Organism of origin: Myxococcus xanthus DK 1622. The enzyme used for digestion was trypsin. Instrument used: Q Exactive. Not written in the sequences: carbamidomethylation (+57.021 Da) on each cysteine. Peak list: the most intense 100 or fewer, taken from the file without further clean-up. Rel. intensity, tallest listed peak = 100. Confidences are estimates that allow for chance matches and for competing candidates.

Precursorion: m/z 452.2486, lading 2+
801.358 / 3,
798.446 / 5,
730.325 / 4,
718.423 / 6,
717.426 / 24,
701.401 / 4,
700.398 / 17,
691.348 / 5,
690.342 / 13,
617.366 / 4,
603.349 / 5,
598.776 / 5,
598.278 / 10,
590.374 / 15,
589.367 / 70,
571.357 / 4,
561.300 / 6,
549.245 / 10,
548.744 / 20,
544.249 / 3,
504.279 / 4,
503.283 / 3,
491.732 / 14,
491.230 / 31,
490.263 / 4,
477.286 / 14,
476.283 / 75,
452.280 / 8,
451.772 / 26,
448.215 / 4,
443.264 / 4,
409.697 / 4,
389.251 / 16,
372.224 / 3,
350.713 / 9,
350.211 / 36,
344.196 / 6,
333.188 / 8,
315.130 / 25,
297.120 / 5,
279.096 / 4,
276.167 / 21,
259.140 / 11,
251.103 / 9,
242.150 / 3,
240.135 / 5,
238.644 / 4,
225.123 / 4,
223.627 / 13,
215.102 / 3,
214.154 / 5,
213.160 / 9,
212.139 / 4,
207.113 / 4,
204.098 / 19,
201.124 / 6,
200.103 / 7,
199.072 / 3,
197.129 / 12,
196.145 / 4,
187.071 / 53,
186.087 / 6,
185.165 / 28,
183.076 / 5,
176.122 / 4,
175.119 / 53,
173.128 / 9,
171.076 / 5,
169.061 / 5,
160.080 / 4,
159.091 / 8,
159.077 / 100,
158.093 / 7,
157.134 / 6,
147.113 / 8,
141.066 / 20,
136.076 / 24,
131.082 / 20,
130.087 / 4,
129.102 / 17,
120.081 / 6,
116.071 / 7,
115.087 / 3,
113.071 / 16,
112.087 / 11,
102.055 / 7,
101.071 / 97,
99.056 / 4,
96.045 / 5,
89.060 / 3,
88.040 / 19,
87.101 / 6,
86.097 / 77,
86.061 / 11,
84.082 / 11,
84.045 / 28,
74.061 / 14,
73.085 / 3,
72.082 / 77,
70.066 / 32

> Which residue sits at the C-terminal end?
Arginine [R].

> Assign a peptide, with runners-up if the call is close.
- DAQLSLTR (99%)

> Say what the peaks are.
159.077 is a2 | 101.071 is imm(Q) | 86.097 is imm(L/I) | 476.283 is y4 | 589.367 is y5 | 187.071 is b2 | 175.119 is y1 | 350.211 is y6-H2O^2 | 84.045 is imm(Q-NH3) | 315.130 is b3 | 717.426 is y6 | 276.167 is y2 | 88.040 is a1 | 700.398 is y6-NH3 | 389.251 is y3 | 590.374 is y5 iso1 | 477.286 is y4 iso1 | 74.061 is imm(T) | 259.140 is y2-NH3 | 112.087 is imm(R-NH3) | 173.128 is int LS-CO | 350.713 is y6-H2O^2 iso1 | 158.093 is y1-NH3 | 200.103 is int AQ | 201.124 is int LS | 718.423 is y6 iso1 | 87.101 is imm(L/I) iso1 | 297.120 is b3-H2O | 169.061 is b2-H2O | 214.154 is int QL-CO | 701.401 is y6-NH3 iso1 | 160.080 is a2 iso1 | 176.122 is y1 iso1 | 238.644 is y4^2 | 571.357 is y5-H2O | 372.224 is y3-NH3 | 242.150 is int QL